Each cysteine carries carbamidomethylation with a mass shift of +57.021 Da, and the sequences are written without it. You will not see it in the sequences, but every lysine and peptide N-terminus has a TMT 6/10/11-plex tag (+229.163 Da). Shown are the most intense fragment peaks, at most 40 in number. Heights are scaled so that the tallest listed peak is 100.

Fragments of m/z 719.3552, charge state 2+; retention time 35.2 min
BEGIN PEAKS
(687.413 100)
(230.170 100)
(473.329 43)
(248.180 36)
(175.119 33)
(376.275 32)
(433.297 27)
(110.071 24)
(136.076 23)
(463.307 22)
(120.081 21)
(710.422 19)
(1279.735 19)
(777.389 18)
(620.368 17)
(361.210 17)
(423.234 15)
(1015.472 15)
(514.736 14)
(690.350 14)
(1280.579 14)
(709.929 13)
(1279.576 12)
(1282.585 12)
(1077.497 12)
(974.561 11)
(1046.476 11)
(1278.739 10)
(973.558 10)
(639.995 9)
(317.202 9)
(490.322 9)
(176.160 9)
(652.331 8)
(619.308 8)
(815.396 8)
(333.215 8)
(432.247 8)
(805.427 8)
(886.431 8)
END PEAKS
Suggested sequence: MAGYYAEFTR (99%)
Formula: C63[13C]4H97N14[15N]O18S | Monoisotopic mass: 1436.6961 Da | Mass error: -0.2 ppm | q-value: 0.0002 | Taxon: Oceanidesulfovibrio marinus | Order not shown by the fragments: G3-Y4, F8-T9
Matched peaks: y1 = 175.12 | y3 = 423.23 | y9 = 1077.50 | b1 = 361.21 | b2 = 432.25 | b4 = 652.33 | b5 = 815.40 | b6 = 886.43 | b7 = 1015.47 | a1 = 333.22 | imm. F = 120.08 | imm. Y = 136.08 | whole tag = 230.17

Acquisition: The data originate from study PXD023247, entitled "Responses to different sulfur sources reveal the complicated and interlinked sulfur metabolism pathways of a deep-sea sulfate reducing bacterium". This sample is of Oceanidesulfovibrio marinus origin. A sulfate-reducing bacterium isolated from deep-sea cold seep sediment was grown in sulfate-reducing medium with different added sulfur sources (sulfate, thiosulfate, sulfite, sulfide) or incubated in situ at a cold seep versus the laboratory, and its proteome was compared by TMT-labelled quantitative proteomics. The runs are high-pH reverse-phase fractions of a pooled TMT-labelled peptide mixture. Conditions of this sample: run type: fraction series; strain: CS1; material: cells. Cleaved with trypsin. Data were collected with HCD fragmentation on Q Exactive Plus.